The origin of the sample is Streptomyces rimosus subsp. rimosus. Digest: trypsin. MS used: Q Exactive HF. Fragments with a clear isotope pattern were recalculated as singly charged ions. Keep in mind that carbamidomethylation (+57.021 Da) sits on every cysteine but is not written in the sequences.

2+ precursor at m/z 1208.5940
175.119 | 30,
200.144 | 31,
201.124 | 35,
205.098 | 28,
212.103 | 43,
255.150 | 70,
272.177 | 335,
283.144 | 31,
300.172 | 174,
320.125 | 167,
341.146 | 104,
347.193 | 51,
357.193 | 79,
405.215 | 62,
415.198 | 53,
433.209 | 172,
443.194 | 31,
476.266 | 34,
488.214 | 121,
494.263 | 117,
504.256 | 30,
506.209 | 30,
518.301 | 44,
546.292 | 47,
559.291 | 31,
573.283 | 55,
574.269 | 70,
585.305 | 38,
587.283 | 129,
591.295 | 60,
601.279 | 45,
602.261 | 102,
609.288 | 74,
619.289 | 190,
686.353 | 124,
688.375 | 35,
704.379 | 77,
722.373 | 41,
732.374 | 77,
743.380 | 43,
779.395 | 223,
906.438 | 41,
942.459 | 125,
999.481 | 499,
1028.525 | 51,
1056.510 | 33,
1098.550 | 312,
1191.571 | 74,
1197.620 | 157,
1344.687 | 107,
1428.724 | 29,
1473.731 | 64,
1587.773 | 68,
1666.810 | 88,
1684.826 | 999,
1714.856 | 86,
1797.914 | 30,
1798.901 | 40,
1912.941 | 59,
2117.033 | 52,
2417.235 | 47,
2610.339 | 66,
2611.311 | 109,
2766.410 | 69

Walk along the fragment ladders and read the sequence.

The precursor's neutral mass is 2415.173 Da, given m/z 1208.5940 and charge 2+.

In the y series, reading runs from the C-terminus and begins at water plus a proton (19.018):
y(n) 347.193: +328.175 = a gap that this step does not resolve
y(n) 494.263: +147.070 = F
y(n) 609.288: +115.025 = D
y(n) 722.373: +113.085 = L/I
y(n) 779.395: +57.022 = G
y(n) 942.459: +163.064 = Y
y(n) 999.481: +57.022 = G
y(n) 1098.550: +99.069 = V
y(n) 1197.620: +99.070 = V
y(n) 1344.687: +147.067 = F
y(n) 1473.731: +129.044 = E
y(n) 1587.773: +114.042 = N
y(n) 1684.826: +97.053 = P
y(n) 1797.914: +113.088 = L/I
y(n) 1912.941: +115.027 = D
y(n) 2117.033: +204.092 = a mass that would fit F + G
Final y -> MH+: 299.15 = a mass that would fit L/I + W

The b series is read from the N-terminus and starts from a proton (1.007):
b2 300.172: +299.165 = a mass that would fit L/I + W
b3 357.193: +57.021 = G
b4 504.256: +147.063 = F
b5 619.289: +115.033 = D
b6 732.374: +113.085 = L/I

That gives [299.165]GFDLPNEFVVGYGLDF[328.175]; these steps do not settle the rest. Read L as L or I.

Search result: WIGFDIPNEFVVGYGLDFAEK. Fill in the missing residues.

299.165: WI, 299.163 by calculation
328.175: AEK, 328.175 by calculation
Peptide mass: 2415.179 Da (calculated).

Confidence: 99%
Peak labels: 205.098 is internal GF, 212.103 is internal PN, 272.177 is a2, 300.172 is b2, 320.125 is internal GFD, 341.146 is internal PNE, 347.193 is y3, 357.193 is b3, 433.209 is internal IGFD, 476.266 is a4, 488.214 is internal PNEF, 494.263 is y4, 504.256 is b4, 587.283 is internal PNEFV, 591.295 is a5, 601.279 is b5-18, 609.288 is y5, 619.289 is b5, 686.353 is internal PNEFVV, 704.379 is a6, 722.373 is y6, 732.374 is b6, 779.395 is y7, 942.459 is y8, 999.481 is y9, 1098.550 is y10, 1197.620 is y11, 1344.687 is y12, 1473.731 is y13, 1587.773 is y14, 1666.810 is y15-18, 1684.826 is y15, 1797.914 is y16, 1912.941 is y17, 2117.033 is y19